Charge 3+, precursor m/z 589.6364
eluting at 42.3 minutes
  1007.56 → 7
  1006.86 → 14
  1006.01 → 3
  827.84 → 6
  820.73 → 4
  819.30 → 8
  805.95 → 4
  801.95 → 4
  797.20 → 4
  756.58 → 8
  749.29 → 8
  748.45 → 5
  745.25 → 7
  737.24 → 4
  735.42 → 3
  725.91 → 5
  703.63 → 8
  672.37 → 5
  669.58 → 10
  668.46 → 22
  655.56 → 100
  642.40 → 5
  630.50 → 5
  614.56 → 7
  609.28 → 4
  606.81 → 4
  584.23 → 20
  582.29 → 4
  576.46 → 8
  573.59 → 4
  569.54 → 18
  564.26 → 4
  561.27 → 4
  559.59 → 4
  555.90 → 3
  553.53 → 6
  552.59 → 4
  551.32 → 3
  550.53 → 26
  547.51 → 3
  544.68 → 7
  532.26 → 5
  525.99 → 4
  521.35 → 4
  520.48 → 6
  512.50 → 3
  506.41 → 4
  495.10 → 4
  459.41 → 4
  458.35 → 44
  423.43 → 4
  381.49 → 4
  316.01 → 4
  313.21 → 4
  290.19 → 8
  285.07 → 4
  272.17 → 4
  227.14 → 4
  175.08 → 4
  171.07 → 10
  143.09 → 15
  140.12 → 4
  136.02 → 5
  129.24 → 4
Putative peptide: LGPREDVVRDGDWPR 0.99
Molecular formula: C76H119N25O24 | Error: +0.8 ppm | Share of listed intensity explained: 52% | Cleavages seen: 8 of 14 | Protein match: Crp/Fnr family transcriptional regulator (BK022_05920, A0A1S1P8P8) | Residues: 33-47 | Organism: Methylorubrum extorquens | Neutral mass: 1765.887 Da
Fragment assignments: 175.08 = y1 +R, 272.17 = y2 +P, 458.35 = y3 +W, 630.50 = y5 +GD, 550.53 = y9++, 672.37 = y11++ +ED, 171.07 = b2 +LG, 553.53 = b5 +PRE, 668.46 = b6 +D, 569.54 = b10++, 655.56 = b12++ +GD, 748.45 = b13++ +W, 143.09 = a2, 459.41 = y3 iso1, 669.58 = b6 iso1

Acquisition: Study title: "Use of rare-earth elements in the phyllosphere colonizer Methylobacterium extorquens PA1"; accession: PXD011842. Sample species: Methylorubrum extorquens PA1. Sample details: strain: PA1; material: bacterial cells. Digestion: trypsin. The measurements used Orbitrap Fusion as the mass spectrometer and HCD for fragmentation. Fragment tolerance: 0.5 m/z.